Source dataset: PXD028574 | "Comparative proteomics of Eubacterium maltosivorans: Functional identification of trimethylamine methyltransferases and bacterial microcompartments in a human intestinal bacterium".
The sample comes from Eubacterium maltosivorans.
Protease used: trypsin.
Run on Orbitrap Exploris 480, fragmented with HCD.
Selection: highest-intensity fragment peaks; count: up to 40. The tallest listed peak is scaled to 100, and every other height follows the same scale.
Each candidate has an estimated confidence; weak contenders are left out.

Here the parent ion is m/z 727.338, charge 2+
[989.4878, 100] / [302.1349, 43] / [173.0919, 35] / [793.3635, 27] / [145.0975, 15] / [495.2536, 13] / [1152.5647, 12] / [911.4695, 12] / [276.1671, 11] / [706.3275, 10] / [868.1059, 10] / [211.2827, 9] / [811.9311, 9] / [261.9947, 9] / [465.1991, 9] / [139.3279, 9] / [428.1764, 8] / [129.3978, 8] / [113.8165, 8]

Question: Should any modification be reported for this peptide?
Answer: Negative.

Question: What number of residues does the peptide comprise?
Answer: Length: 13 residues.

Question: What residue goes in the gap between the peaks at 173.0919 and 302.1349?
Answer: The gap amounts to 129.0430; the matching residue is glutamate (E) at residue mass 129.0426.

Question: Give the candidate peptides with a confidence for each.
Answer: TAEYPVSLSDDTR
ID confidence: 90%

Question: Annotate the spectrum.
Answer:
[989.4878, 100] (y9) / [302.1349, 43] (b3) / [173.0919, 35] (b2) / [793.3635, 27] (y7) / [145.0975, 15] (a2) / [495.2536, 13] (y9²⁺) / [1152.5647, 12] (y10) / [911.4695, 12] (unassigned) / [276.1671, 11] (y2) / [706.3275, 10] (y6) / [868.1059, 10] (unassigned) / [211.2827, 9] (unassigned) / [811.9311, 9] (unassigned) / [261.9947, 9] (unassigned) / [465.1991, 9] (b4) / [139.3279, 9] (unassigned) / [428.1764, 8] (unassigned) / [129.3978, 8] (unassigned) / [113.8165, 8] (unassigned)

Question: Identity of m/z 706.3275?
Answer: The peak at m/z 706.3275 comes from y6, that is, the last 6 residues (LSDDTR), charge 1+.

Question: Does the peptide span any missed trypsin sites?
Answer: No site was missed.

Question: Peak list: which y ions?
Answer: y2, y6, y7, y9 and y10.